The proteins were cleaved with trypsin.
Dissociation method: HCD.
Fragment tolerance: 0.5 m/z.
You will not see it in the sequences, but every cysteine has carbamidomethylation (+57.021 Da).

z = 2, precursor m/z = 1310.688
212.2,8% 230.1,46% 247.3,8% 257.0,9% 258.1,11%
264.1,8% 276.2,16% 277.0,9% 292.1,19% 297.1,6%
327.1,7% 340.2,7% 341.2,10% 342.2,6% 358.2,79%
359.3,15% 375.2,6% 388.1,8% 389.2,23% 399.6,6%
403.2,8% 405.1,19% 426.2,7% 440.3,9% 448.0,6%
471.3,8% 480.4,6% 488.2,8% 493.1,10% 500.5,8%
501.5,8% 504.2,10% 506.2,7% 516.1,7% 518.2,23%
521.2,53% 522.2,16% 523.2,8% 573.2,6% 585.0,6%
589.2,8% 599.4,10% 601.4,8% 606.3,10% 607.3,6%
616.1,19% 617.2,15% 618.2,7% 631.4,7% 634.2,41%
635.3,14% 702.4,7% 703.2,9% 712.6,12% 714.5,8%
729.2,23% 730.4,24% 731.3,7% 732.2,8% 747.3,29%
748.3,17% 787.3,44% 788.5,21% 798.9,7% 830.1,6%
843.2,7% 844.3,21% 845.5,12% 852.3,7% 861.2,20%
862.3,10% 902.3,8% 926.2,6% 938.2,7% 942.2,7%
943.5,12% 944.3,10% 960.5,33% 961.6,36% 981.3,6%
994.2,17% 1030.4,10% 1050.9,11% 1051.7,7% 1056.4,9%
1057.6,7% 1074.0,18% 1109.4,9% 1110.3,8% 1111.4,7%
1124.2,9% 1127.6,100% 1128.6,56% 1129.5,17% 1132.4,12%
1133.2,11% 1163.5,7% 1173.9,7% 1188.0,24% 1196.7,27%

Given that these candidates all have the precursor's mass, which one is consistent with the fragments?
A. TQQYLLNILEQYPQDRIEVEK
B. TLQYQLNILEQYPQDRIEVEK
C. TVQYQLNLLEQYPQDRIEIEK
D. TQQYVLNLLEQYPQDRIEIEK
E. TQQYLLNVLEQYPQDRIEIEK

(E)
In terms of matched b and y ions, the counts are 14 for A, 11 for B, 12 for C, 17 for D and 20 for E.

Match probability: 0.99
Annotated peaks: y9 1127.6 | b3 358.2 | y9 iso1 1128.6 | b4 521.2 | b2 230.1 | y6 787.3 | b5 634.2 | b8 960.5 | b6 747.3 | b6-NH3 730.4 | y3 389.2 | y4 518.2 | b6-H2O 729.2 | y6 iso1 788.5 | b7-NH3 844.3 | b7 861.2 | b5-H2O 616.1 | y16^2 994.2 | b6 iso1 748.3 | y2 276.2 | b4 iso1 522.2 | b3 iso1 359.3 | b5 iso1 635.3 | b7-NH3 iso1 845.5 | b8-NH3 943.5 | y2-H2O 258.1 | a4 493.1 | a5 606.3 | b3-NH3 341.2 | b7 iso1 862.3 | y8 1030.4 | b4-NH3 504.2 | b9-NH3 1056.4 | y7 902.3 | b2-H2O 212.2 | y5 631.4 | b3-H2O 340.2 | b7-H2O 843.2 | b6-NH3 iso1 731.3